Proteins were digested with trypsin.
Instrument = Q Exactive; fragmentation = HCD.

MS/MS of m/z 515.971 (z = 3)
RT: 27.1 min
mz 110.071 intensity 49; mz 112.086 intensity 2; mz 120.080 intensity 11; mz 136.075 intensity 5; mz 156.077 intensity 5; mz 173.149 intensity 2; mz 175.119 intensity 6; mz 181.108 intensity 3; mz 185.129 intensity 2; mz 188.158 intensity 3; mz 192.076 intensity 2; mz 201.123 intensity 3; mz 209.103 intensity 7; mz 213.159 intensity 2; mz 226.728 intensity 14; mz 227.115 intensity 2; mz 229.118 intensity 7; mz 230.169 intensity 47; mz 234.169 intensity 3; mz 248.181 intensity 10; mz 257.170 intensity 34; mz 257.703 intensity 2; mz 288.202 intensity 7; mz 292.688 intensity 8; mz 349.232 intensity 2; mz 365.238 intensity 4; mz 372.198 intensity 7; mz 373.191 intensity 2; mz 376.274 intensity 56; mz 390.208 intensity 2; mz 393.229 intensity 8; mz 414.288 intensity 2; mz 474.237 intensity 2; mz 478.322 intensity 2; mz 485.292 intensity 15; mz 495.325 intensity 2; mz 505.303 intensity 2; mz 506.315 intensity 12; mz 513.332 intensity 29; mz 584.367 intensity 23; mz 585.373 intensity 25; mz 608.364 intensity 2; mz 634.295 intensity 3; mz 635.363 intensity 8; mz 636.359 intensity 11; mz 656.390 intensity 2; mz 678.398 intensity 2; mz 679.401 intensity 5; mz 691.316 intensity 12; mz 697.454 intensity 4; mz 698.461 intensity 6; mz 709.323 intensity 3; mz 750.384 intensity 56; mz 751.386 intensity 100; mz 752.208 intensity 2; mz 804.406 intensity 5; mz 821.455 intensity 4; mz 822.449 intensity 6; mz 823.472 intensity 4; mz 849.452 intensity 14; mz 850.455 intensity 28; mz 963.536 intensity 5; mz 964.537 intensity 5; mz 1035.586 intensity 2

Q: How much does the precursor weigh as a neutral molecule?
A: The expression (m/z − 1.00728) × 3 evaluates to 1544.891 Da.

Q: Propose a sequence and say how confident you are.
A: [TMT6plex]-YLEDVIAHK[TMT6plex]
How sure: secure, 99%
Could also be: none in contention

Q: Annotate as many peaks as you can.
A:
| m/z | ion |
|---|---|
| 376.274 | y1 |
| 513.332 | y2 |
| 257.170 | y2++ |
| 584.367 | y3 |
| 292.688 | y3++ |
| 697.454 | y4 |
| 349.232 | y4++ |
| 393.229 | b1 |
| 506.315 | b2 |
| 635.363 | b3 |
| 750.384 | b4 |
| 849.452 | b5 |
| 495.325 | y2-H2O |
| 365.238 | a1 |
| 478.322 | a2 |
| 821.455 | a5 |
| 181.108 | int(AH-CO) |
| 185.129 | int(IA) |
| 209.103 | int(AH) |
| 213.159 | int(VI) |
| 110.071 | immonium H |
| 136.075 | immonium Y |
| 230.169 | whole tag |

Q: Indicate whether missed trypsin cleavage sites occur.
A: No missed sites.

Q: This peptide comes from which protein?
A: Large ribosomal subunit protein uL22z (RPL17A, Q93VI3), residues 47 to 55 (not unique: other genes encoding it, 3).

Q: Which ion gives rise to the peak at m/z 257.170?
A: Ion y2++ is the peak at m/z 257.170: the last 2 residues (HK), charge 2+.